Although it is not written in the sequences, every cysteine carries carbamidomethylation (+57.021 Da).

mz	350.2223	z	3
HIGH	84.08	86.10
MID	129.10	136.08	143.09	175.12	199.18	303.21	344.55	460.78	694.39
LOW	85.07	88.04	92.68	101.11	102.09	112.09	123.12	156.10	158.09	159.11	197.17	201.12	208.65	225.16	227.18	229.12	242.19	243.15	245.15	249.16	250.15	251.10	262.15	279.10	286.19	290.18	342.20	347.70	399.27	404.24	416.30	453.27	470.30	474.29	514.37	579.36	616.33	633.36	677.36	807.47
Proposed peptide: KLLDYLKR
Probability correct: 0.99
Formula: C49H85N13O12; Precursor error: +1.0 ppm; Bonds covered: 7 of 7; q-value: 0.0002; Stretches of unproven order: none
Peaks accounted for: 84.08 imm(K-NH3); 86.10 imm(L/I); 88.04 imm(D); 101.11 a1; 112.09 imm(R-NH3); 136.08 imm(Y); 158.09 y1-NH3; 175.12 y1; 199.18 int. LL-CO; 201.12 int. LD-CO; 208.65 y3 2+; 225.16 b2-NH3; 227.18 int. LL; 229.12 int. LD; 242.19 b2; 251.10 int. DY-CO; 279.10 int. DY; 286.19 y2-NH3; 290.18 y4 2+; 303.21 y2; 342.20 int. LLD; 344.55 prec-NH3 3+; 347.70 y5 2+; 399.27 y3-NH3; 404.24 y6 2+; 416.30 y3; 453.27 b4-NH3; 460.78 y7 2+; 470.30 b4; 579.36 y4; 616.33 b5-NH3; 633.36 b5; 677.36 y5-NH3; 694.39 y5; 807.47 y6

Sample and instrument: Sample details: method: data-dependent acquisition. The digestion used trypsin. Fragmentation | HCD.